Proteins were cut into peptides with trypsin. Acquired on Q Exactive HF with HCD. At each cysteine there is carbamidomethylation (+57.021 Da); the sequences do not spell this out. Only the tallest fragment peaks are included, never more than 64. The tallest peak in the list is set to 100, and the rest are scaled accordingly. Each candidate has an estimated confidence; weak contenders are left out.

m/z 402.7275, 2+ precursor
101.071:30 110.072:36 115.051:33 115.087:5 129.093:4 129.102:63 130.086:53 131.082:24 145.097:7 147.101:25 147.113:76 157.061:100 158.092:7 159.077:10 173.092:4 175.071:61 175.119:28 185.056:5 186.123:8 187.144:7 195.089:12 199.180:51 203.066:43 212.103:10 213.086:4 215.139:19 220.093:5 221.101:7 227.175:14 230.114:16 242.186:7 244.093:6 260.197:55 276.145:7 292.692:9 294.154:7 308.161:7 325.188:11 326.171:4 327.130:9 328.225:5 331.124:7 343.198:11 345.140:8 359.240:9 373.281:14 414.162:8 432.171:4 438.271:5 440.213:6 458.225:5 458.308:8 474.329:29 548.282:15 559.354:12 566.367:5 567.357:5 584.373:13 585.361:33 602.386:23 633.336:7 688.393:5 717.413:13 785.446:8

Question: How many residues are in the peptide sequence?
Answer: The peptide is 7 residues long.

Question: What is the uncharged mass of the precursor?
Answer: Mass (neutral) 803.440 Da, computed as (m/z − 1.00728) × 2.

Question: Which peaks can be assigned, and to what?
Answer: 147.113 [y1]; 260.197 [y2]; 373.281 [y3]; 474.329 [y4]; 602.386 [y5]; 717.413 [y6]; 203.066 [b2]; 331.124 [b3]; 432.171 [b4]; 129.102 [y1-H2O]; 130.086 [y1-NH3]; 242.186 [y2-H2O]; 584.373 [y5-H2O]; 585.361 [y5-NH3]; 292.692 [y5-H2O++]; 185.056 [b2-H2O]; 414.162 [b4-H2O]; 175.071 [a2]; 325.188 [int QTL-H2O]; 327.130 [int DQT-H2O]; 328.225 [int TLL]; 343.198 [int QTL]; 345.140 [int DQT]; 458.225 [int DQTL]; 101.071 [immonium Q]

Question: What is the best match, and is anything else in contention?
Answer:
- SDQTLLK | 99%
Probably co-isolated: HGVKPETVALR [z=3] - 175.119 [y1]; 195.089 [b2]; 294.154 [b3]; 359.240 [y3]; 458.308 [y4]; 559.354 [y5]; 688.393 [y6]; 785.446 [y7]